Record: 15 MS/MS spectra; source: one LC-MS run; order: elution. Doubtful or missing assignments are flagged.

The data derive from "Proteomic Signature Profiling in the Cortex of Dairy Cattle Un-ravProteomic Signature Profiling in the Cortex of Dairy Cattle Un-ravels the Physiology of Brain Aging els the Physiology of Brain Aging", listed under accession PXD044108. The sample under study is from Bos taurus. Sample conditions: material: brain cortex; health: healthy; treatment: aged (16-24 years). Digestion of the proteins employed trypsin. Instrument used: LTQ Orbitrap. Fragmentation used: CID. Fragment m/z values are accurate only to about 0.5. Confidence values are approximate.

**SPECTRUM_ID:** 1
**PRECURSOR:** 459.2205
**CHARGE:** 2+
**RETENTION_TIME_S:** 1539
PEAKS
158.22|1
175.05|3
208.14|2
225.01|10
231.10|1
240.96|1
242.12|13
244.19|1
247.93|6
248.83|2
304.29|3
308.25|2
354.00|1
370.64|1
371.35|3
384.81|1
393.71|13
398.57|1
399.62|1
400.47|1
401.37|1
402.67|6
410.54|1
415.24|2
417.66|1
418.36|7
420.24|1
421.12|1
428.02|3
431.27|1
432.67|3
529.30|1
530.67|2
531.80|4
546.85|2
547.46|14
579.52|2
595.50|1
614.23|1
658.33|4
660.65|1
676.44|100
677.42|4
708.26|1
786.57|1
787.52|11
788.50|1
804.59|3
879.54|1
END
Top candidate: LQEENER (99%)
Elemental formula: C36H60N12O16
Protein: cAMP-dependent protein kinase type II-beta regulatory subunit (PRKAR2B, P31322)
Fragment annotation: 676.44 (y5+) | 547.46 (y4+) | 393.71 (y6-H2O++) | 242.12 (b2+) | 787.52 (y6-NH3+) | 225.01 (b2-NH3+) | 418.36 (y3+) | 658.33 (y5-H2O+) | 677.42 (y5+ isotope) | 175.05 (y1+) | 371.35 (b3+) | 304.29 (y2+) | 804.59 (y6+) | 788.50 (y6-NH3+ isotope)

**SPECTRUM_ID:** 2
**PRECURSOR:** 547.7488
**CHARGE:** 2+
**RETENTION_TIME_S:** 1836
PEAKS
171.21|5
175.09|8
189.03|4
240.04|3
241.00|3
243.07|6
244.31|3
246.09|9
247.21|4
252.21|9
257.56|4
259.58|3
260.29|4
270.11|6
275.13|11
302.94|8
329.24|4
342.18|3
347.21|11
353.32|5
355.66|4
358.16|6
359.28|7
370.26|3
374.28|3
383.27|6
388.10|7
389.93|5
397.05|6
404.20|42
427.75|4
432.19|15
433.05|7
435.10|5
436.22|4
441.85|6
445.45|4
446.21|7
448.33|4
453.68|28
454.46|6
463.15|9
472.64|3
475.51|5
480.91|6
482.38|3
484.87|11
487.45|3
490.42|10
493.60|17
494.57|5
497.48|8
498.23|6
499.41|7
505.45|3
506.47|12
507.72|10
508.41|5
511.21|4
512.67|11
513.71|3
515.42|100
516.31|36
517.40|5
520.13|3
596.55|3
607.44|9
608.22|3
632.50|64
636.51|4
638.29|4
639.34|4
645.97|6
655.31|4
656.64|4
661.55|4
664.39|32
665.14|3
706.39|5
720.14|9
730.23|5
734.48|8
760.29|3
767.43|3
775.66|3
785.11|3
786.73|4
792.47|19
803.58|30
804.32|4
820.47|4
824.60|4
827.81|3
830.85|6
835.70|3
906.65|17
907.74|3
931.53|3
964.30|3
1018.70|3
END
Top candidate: LNC(cam)PFC(cam)GAR (90%)
Elemental formula: C45H71N15O13S2
Protein: E3 ubiquitin-protein ligase RNF180 (RNF180, A0A3Q1M467)
Fragment annotation: 632.50 (b5+) | 792.47 (b6+) | 246.09 (y2+) | 463.15 (y4+) | 175.09 (y1+) | 388.10 (b3+)

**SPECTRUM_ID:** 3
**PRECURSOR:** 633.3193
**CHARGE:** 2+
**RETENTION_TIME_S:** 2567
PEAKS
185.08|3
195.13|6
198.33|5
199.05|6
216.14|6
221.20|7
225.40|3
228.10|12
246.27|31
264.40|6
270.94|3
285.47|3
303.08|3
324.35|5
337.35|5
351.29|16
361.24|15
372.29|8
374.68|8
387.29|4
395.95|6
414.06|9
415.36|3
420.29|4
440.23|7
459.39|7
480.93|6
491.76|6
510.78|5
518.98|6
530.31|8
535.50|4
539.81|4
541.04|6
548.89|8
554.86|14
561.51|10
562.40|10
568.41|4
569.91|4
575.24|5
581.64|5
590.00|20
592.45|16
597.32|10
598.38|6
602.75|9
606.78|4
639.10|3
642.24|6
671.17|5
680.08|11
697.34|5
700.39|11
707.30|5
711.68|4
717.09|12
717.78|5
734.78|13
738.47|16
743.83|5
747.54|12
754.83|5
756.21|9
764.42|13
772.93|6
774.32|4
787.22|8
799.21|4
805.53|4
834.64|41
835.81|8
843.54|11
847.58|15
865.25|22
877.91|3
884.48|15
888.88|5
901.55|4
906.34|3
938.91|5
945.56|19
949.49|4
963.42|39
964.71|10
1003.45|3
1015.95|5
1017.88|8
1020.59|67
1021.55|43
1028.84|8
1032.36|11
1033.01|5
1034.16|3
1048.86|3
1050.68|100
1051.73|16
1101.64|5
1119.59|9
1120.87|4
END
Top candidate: SKSESDASLDVK (99%)
Elemental formula: C51H88N14O23
Protein: Ankyrin 2 (ANK2, A0AAA9T728)
Fragment annotation: 1050.68 (y10+) | 1020.59 (b10+) | 1021.55 (b10+ isotope) | 834.64 (y8+) | 963.42 (y9+) | 246.27 (y2+) | 590.00 (y11++) | 945.56 (y9-H2O+) | 1051.73 (y10+ isotope) | 361.24 (y3+) | 747.54 (y7+) | 561.51 (y5+) | 1119.59 (b11+) | 835.81 (y8+ isotope) | 216.14 (b2+) | 198.33 (b2-H2O+) | 1101.64 (b11-H2O+) | 415.36 (b4-NH3+)

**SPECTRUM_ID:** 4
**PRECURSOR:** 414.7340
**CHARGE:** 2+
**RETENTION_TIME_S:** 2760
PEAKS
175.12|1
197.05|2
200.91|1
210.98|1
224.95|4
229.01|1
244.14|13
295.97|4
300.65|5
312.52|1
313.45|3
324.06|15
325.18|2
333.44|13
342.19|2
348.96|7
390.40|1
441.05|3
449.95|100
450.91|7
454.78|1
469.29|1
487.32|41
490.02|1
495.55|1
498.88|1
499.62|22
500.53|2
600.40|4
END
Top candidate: EVLPSQR (95%)
Elemental formula: C35H61N11O12
Protein: SEC14-like protein 2 (SEC14L2, P58875)
Fragment annotation: 487.32 (y4+) | 324.06 (b3-H2O+) | 244.14 (y4++) | 300.65 (y5++) | 600.40 (y5+)

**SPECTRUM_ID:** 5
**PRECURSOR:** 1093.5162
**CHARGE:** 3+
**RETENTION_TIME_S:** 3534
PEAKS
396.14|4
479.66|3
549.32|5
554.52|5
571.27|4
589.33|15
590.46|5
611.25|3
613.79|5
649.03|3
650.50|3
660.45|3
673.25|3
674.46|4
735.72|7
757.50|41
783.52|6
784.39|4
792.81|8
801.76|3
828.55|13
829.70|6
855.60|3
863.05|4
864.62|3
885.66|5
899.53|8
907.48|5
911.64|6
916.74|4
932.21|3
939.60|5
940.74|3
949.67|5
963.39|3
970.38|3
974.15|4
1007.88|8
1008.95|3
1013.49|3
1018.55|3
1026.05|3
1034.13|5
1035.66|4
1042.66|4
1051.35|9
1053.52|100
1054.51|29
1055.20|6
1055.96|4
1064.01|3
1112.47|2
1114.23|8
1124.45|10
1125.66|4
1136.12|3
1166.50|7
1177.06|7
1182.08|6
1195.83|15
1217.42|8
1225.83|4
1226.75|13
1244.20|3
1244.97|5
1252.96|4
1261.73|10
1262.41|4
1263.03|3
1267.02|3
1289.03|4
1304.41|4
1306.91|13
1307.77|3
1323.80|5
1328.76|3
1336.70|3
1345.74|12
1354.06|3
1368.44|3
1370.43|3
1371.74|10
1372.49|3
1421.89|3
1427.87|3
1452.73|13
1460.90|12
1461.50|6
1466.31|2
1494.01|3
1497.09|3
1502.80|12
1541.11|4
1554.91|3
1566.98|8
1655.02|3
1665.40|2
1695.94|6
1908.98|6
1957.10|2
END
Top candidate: AGETPSEEKKGEGAPDAATEQAAPQAPAPSEEK (99%)
Elemental formula: C136H216N38O56
Protein: Neuromodulin (GAP43, P06836)
Fragment annotation: 1053.52 (y10+) | 757.50 (y7+) | 1054.51 (y10+ isotope) | 589.33 (y5+) | 1195.83 (y12+) | 828.55 (y8+) | 1452.73 (y14+) | 1345.74 (b28++) | 1460.90 (y29++) | 1261.73 (b26++) | 1371.74 (b14+) | 1124.45 (y11+) | 1007.88 (y30+++) | 1566.98 (b32++ or y31-H2O++) | 792.81 (b16++) | 829.70 (y8+ isotope) | 1695.94 (y17+) | 1323.80 (y13+) | 590.46 (y5+ isotope) | 1042.66 (b21++) | 571.27 (y5-H2O+) | 1304.41 (y26++) | 1018.55 (y21++) | 660.45 (y6+)

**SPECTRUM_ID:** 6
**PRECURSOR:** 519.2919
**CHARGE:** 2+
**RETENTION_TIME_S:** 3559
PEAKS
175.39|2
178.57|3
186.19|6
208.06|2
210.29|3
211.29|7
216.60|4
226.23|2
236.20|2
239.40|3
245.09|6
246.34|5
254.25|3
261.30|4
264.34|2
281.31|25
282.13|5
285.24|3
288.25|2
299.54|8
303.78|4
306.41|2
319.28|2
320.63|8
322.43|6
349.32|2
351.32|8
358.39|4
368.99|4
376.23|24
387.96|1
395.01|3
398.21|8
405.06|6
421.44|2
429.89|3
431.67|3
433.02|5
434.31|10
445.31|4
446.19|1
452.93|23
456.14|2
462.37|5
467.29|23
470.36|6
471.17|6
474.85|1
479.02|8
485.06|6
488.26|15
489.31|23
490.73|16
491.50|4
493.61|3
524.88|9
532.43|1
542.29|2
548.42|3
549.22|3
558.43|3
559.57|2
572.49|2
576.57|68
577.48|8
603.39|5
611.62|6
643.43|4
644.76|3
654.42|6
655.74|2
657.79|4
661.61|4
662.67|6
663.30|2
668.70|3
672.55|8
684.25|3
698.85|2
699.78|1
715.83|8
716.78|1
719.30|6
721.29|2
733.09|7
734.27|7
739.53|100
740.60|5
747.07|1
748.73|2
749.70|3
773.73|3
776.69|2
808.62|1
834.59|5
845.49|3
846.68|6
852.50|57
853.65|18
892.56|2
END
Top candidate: GKLYSLGSGR (99%)
Elemental formula: C45H76N14O14
Protein: 2',3'-cyclic-nucleotide 3'-phosphodiesterase (CNP, P06623)
Fragment annotation: 739.53 (y7+) | 576.57 (y6+) | 852.50 (y8+) | 281.31 (b3-H2O+) | 376.23 (y4+) | 489.31 (y5+) | 853.65 (y8+ isotope) | 490.73 (y9++) | 434.31 (a4+) | 577.48 (y6+ isotope) | 186.19 (b2+) | 462.37 (b4+) | 834.59 (y8-H2O+) | 740.60 (y7+ isotope) | 445.31 (b4-NH3+) | 558.43 (y6-H2O+) | 845.49 (b9-H2O+) | 446.19 (b4-NH3+ isotope)

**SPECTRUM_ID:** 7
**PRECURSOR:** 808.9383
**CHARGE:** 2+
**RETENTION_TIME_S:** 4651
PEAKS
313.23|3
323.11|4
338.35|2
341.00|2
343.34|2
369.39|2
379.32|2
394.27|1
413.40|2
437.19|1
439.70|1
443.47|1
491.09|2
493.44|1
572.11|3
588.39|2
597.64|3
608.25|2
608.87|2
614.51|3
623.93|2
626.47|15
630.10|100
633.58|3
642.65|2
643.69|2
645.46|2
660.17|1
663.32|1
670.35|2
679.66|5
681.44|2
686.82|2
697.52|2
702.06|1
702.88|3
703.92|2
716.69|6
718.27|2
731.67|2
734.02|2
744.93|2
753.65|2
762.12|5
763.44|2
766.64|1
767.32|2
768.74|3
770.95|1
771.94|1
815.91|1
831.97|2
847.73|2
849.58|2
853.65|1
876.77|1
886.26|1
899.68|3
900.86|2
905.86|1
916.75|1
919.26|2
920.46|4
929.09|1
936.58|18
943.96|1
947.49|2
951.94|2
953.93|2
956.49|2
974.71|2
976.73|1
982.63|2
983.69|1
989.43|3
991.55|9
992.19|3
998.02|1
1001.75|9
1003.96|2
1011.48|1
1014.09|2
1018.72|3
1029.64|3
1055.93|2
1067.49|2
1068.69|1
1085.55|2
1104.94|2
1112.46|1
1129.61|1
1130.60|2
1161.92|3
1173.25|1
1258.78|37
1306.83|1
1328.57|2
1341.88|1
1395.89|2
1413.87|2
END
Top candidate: ATSVPGPAPAAAPPEVGK (99%)
Elemental formula: C72H117N19O23
Protein: Bassoon presynaptic cytomatrix protein (BSN, E1BMN9)
Fragment annotation: 630.10 (y14++) | 1258.78 (y14+) | 936.58 (y10+) | 626.47 (y6+) | 991.55 (b12+) | 920.46 (b11+) | 1413.87 (b16+) | 849.58 (b10+) | 681.44 (b8+) | 1395.89 (b16-H2O+) | 697.52 (y7+)

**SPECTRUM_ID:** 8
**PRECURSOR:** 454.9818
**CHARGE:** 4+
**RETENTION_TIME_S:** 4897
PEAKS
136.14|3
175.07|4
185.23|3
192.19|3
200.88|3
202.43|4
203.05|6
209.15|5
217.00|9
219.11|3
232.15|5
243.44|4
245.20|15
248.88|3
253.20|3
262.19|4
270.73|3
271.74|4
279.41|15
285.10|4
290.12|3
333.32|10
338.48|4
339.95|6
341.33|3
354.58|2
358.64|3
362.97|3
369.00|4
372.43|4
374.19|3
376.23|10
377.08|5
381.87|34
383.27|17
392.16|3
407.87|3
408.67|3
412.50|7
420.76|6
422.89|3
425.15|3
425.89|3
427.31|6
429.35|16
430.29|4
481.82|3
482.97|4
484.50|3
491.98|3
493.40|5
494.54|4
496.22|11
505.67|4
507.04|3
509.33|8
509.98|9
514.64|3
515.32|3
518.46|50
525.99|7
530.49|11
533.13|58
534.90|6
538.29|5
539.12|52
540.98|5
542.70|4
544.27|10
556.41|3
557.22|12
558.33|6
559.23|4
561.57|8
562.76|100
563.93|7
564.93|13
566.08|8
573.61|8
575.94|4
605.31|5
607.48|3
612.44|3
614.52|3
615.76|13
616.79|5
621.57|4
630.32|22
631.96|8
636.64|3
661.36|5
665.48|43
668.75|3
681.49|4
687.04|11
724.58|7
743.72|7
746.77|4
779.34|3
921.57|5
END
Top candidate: MAELLLEHDAHPNAAGK (95%)
Elemental formula: C78H125N23O25S
Fragment annotation: 562.76 (b10++ or y16+++) | 630.32 (y12++) | 383.27 (y8++) | 279.41 (y6++) | 564.93 (y11-H2O++) | 557.22 (y6+) | 496.22 (y14+++) | 687.04 (y13++) | 509.33 (y10++) | 203.05 (b2+)

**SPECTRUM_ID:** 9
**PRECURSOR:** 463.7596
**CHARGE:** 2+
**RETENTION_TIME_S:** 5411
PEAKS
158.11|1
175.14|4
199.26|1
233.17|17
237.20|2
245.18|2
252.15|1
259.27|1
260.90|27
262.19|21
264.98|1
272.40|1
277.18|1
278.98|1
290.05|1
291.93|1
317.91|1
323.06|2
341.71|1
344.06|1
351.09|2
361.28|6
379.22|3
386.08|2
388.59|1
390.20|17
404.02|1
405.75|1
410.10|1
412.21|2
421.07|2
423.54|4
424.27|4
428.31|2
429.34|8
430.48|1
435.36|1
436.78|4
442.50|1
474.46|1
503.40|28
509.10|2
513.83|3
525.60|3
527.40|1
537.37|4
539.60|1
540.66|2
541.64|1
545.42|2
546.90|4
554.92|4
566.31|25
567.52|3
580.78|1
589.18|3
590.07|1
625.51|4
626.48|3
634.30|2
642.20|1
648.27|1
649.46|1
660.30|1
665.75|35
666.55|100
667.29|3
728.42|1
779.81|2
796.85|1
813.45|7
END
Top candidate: IFYLQSR (99%)
Elemental formula: C44H67N11O11
Protein: Urea transporter 1 (SLC14A1, Q5QF96)
Fragment annotation: 666.55 (y5+) | 503.40 (y4+) | 262.19 (y2+) | 390.20 (y3+) | 233.17 (a2+) | 813.45 (y6+) | 537.37 (b4+) | 424.27 (b3+) | 175.14 (y1+) | 245.18 (y2-NH3+)

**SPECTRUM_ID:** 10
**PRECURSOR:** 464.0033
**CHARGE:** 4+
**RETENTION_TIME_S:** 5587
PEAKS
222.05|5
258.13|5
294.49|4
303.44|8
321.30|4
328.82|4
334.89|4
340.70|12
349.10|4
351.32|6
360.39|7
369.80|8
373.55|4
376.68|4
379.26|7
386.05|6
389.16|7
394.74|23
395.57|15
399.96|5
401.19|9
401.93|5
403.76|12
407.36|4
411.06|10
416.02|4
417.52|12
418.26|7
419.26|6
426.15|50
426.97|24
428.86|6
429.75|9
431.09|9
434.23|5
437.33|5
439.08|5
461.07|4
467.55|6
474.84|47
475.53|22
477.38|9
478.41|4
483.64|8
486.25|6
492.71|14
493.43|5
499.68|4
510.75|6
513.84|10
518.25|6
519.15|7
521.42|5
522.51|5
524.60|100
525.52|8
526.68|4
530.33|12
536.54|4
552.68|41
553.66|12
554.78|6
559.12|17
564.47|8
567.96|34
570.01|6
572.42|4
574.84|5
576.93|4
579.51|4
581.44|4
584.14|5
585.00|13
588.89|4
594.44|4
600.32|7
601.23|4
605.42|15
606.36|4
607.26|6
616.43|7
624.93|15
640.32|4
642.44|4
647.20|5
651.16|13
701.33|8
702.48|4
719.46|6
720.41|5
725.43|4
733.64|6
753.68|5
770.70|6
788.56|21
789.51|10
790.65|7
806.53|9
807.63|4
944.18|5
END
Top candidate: LKDHMLIPVSNSELEK (99%)
Elemental formula: C81H137N21O26S
Protein: N(G),N(G)-dimethylarginine dimethylaminohydrolase 1 (DDAH1, P56965)
Fragment annotation: 524.60 (b9++) | 426.15 (b7++) | 474.84 (b8++) | 567.96 (b10++) | 624.93 (b11++) | 605.42 (y5+) | 403.76 (y7++) | 806.53 (y7+ or y14++) | 369.80 (b6++) | 701.33 (y6-H2O+) | 303.44 (y5++) | 389.16 (y3+) | 518.25 (y4+) | 719.46 (y6+) | 606.36 (y5+ isotope) | 702.48 (y6-H2O+ isotope)

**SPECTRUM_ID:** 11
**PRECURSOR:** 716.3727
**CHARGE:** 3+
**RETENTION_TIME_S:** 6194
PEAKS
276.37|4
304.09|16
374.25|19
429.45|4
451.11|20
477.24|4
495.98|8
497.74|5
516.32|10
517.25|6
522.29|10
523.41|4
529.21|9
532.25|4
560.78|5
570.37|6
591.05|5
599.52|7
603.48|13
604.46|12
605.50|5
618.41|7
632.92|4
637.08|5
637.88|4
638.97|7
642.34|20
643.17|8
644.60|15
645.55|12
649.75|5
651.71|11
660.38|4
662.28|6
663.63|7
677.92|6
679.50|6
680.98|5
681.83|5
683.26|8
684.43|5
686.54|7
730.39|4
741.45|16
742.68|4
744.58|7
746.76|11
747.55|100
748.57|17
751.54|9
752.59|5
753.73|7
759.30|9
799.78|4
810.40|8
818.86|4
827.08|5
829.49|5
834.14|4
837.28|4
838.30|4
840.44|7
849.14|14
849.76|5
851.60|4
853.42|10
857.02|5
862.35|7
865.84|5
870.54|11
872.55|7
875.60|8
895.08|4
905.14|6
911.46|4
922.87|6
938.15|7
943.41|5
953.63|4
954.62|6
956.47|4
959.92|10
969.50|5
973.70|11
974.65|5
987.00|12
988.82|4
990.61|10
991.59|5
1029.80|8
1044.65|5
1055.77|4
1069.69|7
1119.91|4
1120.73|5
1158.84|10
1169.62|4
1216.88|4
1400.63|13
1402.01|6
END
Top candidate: KTSLVIVESAEDQPQAFER (99%)
Elemental formula: C93H151N25O33
Protein: Ankyrin 2 (ANK2, A0AAA9T728)
Fragment annotation: 747.55 (y6+) | 451.11 (y3+) | 642.34 (b6+) | 374.25 (y6++) | 748.57 (y6+ isotope) | 741.45 (b7+) | 304.09 (y2+) | 849.14 (b16++) | 1400.63 (b13+) | 987.00 (b18++) | 870.54 (b8+) | 990.61 (y8+) | 959.92 (y17++) | 853.42 (b8-NH3+) | 522.29 (y4+) | 529.21 (b5+) | 875.60 (y7+) | 495.98 (y8++) | 643.17 (b6+ isotope) | 991.59 (y8+ isotope) | 523.41 (y4+ isotope)

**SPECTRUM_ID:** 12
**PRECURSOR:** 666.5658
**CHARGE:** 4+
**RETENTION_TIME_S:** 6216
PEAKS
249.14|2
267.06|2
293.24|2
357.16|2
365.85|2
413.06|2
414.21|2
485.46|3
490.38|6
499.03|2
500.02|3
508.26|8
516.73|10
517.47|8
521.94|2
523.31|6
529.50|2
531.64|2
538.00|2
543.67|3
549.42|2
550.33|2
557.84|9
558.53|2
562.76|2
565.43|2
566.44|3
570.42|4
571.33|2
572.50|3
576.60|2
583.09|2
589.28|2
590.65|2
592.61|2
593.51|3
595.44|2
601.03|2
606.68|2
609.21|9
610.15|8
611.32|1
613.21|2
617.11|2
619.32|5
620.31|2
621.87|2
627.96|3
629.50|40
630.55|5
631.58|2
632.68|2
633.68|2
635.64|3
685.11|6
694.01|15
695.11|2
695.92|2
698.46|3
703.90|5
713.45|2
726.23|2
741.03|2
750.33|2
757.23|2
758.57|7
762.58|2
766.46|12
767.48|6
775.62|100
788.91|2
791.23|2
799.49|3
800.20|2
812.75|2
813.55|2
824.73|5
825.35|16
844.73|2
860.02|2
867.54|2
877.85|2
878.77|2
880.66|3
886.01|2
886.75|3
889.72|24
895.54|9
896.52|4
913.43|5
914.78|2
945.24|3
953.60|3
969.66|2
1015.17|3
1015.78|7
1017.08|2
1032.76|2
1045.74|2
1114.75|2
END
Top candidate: KLNEC(cam)LQEVYEPDWPGRDEASK (90%)
Elemental formula: C115H175N31O40S
Protein: Myc box-dependent-interacting protein 1 (BIN1, E1BNG8)
Fragment annotation: 775.62 (y13++) | 629.50 (y11++) | 889.72 (y15++) | 825.35 (y14++) | 694.01 (y12++) | 766.46 (y13-H2O++) | 557.84 (b9++) | 758.57 (b6+) | 703.90 (b11++) | 953.60 (y16++) | 485.46 (b4+)

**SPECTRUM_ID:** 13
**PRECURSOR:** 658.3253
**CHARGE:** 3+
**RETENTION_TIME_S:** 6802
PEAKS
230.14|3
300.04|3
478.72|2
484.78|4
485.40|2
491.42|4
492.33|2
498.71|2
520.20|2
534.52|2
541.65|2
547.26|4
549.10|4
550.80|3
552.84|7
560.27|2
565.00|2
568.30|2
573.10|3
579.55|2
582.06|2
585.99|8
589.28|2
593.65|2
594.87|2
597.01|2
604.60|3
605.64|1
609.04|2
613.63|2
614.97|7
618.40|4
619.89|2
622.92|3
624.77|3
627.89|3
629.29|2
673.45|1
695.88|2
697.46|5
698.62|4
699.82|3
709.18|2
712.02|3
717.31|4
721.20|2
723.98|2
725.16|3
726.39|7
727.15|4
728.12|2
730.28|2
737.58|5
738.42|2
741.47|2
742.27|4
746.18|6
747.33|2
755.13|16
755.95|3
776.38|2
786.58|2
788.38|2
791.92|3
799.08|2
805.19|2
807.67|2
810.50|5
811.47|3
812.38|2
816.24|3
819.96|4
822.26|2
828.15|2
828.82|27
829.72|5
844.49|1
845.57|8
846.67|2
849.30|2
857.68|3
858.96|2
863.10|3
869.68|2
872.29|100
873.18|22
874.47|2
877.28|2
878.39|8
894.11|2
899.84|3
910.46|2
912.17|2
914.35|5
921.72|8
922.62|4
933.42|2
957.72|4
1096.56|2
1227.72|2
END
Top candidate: MSVFGHSMGGHGALIC(cam)ALK (99%)
Elemental formula: C85H137N25O23S3
Protein: S-formylglutathione hydrolase (ESD, Q08E20)
Fragment annotation: 828.82 (y16++) | 755.13 (y15++) | 878.39 (y17++) | 585.99 (y17+++) | 845.57 (y8+) | 726.39 (y14++) | 788.38 (y7+) | 846.67 (y8+ isotope)

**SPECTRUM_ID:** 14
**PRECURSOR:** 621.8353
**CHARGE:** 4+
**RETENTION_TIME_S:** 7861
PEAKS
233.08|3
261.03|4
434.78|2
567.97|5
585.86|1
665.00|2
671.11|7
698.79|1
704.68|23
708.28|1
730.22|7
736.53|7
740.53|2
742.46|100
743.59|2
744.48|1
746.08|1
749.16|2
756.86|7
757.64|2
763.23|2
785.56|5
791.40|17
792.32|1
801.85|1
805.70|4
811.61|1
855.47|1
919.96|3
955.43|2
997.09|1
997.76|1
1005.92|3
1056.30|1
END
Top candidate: IFLTTAEVIAQQVSDKHLEEGR (99%)
Elemental formula: C109H178N30O36
Protein: Malic enzyme (ME1, B8Y898)
Fragment annotation: 742.46 (y20+++ or b14-H2O++) | 704.68 (y19+++ or y12-H2O++) | 791.40 (y21+++) | 805.70 (y14++) | 261.03 (b2+) | 233.08 (a2+) | 919.96 (y16++) | 1005.92 (y18++) | 749.16 (y13++)

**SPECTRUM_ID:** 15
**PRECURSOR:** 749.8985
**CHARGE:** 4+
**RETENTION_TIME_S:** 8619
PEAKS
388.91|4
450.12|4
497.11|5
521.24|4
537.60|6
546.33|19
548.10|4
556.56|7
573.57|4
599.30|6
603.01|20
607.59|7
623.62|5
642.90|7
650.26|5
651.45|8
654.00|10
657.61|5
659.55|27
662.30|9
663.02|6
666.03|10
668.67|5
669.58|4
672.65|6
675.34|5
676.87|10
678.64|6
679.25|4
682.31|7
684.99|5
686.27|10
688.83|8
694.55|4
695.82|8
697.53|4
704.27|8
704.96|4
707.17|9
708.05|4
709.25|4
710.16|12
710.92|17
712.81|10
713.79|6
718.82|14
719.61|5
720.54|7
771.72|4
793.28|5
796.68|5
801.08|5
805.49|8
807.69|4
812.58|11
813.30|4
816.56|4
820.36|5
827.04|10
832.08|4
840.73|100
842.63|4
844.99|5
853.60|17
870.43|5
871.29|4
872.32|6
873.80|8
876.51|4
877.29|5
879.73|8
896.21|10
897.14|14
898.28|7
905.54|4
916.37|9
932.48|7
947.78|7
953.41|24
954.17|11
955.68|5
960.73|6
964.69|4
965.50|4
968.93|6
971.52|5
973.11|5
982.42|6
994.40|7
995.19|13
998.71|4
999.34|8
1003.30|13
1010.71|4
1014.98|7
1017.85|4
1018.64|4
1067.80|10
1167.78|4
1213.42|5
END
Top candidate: HIDMDLATLPPTTAMAILLYNRWAIR (60%)
Fragment annotation: 840.73 (b16++) | 659.55 (y10++) | 953.41 (b18++) | 603.01 (b11++ or y9++) | 546.33 (y8++) | 897.14 (b17++ or y15++) | 707.17 (b6-H2O+) | 916.37 (y24+++) | 708.05 (b6-H2O+ isotope)